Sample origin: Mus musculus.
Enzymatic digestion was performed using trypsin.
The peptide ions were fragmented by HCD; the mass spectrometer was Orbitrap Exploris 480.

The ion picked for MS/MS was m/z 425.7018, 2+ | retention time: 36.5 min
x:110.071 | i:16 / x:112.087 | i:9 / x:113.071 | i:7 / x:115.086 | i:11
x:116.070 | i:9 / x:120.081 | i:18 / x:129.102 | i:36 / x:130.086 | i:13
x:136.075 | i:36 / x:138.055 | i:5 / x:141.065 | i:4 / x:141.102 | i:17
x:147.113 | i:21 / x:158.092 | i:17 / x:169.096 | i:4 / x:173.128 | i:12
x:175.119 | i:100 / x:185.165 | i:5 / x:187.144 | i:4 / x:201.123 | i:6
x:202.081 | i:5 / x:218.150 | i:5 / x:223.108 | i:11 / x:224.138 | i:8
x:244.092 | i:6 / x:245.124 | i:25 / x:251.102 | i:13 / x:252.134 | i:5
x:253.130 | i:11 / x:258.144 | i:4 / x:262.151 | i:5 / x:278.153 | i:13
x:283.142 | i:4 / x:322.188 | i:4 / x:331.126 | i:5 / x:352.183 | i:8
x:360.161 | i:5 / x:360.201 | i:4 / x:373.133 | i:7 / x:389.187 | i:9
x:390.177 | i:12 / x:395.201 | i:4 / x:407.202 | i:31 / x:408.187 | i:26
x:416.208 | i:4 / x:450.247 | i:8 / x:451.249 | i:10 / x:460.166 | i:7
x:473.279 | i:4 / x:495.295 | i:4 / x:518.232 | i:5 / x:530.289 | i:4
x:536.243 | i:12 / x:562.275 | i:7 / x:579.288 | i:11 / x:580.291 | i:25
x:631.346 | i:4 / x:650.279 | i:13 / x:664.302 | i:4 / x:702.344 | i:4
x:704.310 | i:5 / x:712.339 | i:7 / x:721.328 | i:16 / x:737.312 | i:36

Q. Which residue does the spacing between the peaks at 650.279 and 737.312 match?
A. Observed 87.033, residue mass 87.032, matched to serine (S).

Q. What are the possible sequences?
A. LSNEEMK [0.99]

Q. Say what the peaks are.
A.
* 737.312 = y6
* 129.102 = y1-H2O
* 147.113 = y1
* 278.153 = y2
* 650.279 = y5
* 130.086 = y1-NH3
* 173.128 = a2
* 389.187 = y3-H2O
* 373.133 = int(NEE)
* 460.166 = int(SNEE)
* 201.123 = b2
* 331.126 = int(SNE)
* 518.232 = y4-H2O

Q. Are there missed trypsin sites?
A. It has none.

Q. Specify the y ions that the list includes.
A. y1, y2, y5 and y6.